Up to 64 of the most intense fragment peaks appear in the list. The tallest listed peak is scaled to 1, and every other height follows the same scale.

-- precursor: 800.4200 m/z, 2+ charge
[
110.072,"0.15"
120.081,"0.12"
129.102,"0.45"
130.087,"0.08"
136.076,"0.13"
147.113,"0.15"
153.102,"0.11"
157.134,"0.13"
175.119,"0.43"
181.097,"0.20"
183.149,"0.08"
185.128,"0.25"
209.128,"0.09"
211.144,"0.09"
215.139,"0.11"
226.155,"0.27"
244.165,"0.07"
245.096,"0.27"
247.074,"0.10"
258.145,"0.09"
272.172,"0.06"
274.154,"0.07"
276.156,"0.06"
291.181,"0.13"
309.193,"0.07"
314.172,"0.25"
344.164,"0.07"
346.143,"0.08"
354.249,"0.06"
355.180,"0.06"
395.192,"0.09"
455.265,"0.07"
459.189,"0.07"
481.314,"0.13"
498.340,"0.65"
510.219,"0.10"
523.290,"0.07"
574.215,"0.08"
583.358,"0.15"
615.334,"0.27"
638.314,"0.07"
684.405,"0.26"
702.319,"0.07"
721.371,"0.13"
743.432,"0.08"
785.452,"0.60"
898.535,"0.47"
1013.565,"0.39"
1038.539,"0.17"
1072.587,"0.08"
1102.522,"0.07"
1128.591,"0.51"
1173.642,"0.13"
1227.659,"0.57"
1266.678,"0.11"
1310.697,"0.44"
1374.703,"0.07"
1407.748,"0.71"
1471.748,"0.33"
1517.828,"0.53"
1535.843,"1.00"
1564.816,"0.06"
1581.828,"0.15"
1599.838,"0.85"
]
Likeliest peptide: KPM(+15.99)VDDITGEPLIR
How sure: highly likely, 90%
Chemical formula: C69H118N18O23S; Explained intensity: 53%; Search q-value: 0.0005; Protein: Adenylate kinase (LOC118272363, A0A2H1WLV9); Observed mass: 1598.825 Da
Peak labels: 1599.838 precursor; 1407.748 y13-CH4SO; 498.340 y4; 785.452 y7; 1227.659 y11; 1128.591 y10; 898.535 y8; 1310.697 y12-CH4SO; 175.119 y1; 1013.565 y9; 1471.748 y13; 226.155 b2; 684.405 y6; 481.314 y4-NH3; 209.128 b2-NH3; 574.215 internal PM(+15.99)VDD; 344.164 internal PM(+15.99)V; 309.193 b3-CH4SO; 523.290 b5-CH4SO; 1374.703 y12; 702.319 b6; 638.314 b6-CH4SO; 459.189 internal PM(+15.99)VD; 355.180 b3-H2O

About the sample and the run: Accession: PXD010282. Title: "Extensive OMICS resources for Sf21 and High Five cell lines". The study's record names Spodoptera frugiperda and Trichoplusia ni. Conditions of this sample: strain: Sf21; material: cells; extract: tryptic peptides, high pH reversed-phase prefractionated; method: MaxQuant Andromeda peak list, HCD FTMS. Protein cleavage by trypsin. Fragment m/z values are singly charged equivalents where a charge could be assigned, and as recorded otherwise.